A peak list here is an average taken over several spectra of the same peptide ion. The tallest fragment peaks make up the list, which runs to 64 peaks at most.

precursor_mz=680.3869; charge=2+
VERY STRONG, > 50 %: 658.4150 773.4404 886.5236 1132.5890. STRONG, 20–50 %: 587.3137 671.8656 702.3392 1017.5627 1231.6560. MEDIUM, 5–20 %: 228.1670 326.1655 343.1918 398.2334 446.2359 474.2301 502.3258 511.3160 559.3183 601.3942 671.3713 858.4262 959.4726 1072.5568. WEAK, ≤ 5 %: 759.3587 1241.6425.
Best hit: KVDMLDGVTILR
Match confidence: 99%
Mods: none
Chemical formula: C59H106N16O18S
Calculated monoisotopic mass: 1358.7592 Da
Order not fixed by the main ion series: L11-R12
Explained peaks: {"y4": 502.3258, "y5": 601.3942, "y6": 658.4150, "y7": 773.4404, "y8": 886.5236, "y9": 1017.5627, "y10": 1132.5890, "y11": 1231.6560, "b2": 228.1670, "b3": 343.1918, "b4": 474.2301, "b5": 587.3137, "b6": 702.3392, "b7": 759.3587, "b8": 858.4262, "b9": 959.4726, "b10": 1072.5568, "b3-NH3": 326.1655, "a4": 446.2359, "a5": 559.3183, "p-H2O++": 671.3713, "p-NH3++": 671.8656}

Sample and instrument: organism=Zea mays. Fragmentation was carried out by CID.